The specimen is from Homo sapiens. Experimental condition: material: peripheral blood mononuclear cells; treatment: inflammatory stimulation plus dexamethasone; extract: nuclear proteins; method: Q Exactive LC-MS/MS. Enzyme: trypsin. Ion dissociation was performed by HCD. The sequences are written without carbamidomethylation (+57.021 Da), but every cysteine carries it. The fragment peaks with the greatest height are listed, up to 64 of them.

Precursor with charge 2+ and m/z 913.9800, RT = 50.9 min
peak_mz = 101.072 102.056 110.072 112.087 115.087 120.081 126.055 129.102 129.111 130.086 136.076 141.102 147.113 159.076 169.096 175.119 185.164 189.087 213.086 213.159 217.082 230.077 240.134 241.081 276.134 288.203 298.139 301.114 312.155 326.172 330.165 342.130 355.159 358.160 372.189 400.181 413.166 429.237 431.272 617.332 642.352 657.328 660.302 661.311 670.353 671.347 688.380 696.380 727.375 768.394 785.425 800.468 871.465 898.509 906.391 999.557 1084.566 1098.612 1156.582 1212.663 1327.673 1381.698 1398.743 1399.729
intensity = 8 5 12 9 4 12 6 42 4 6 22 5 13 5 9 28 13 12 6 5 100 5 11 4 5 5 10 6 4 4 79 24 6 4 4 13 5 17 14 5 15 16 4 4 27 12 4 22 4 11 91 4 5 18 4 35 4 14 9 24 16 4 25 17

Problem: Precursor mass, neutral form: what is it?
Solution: Subtract 1.00728 from the m/z and multiply the result by 2: 1825.945 Da.

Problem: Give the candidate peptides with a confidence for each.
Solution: SELVAN[Deamidated]NVTLPAGEQRK [85%]

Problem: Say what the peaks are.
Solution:
b2 217.08
y7 785.43
b3 330.17
y1-H2O 129.10
y9 999.56
y6-H2O 670.35
y13 1398.74
y11 1212.66
y8 898.51
b4 429.24
y12 1327.67
y3 431.27
y10 1098.61
y1 147.11
internal VAN[Deamidated]N 400.18
internal LV-CO 185.16
a2 189.09
y6-NH3 671.35
y7-NH3 768.39
internal PA 169.10
immonium R-NH3 112.09
immonium Q 101.07
internal AN[Deamidated]N 301.11
y1-NH3 130.09
internal PAGE 355.16
immonium E 102.06
internal LV 213.16
internal N[Deamidated]N 230.08
internal PA-CO 141.10
y5 617.33
b3-H2O 312.16
y13-NH3 1381.70
y6 688.38

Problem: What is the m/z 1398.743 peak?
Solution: The ion at m/z 1398.743 is y13, corresponding to the last 13 residues (ANNVTLPAGEQRK), charge 1+.

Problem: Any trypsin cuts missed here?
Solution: 1 in total, after R16.

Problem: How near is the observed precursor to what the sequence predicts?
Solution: Using the theoretical m/z of 913.9840, one obtains an error of -4.3 ppm.

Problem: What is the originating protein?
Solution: Lamina-associated polypeptide 2, isoform alpha (TMPO, P42166), residues 18 to 34.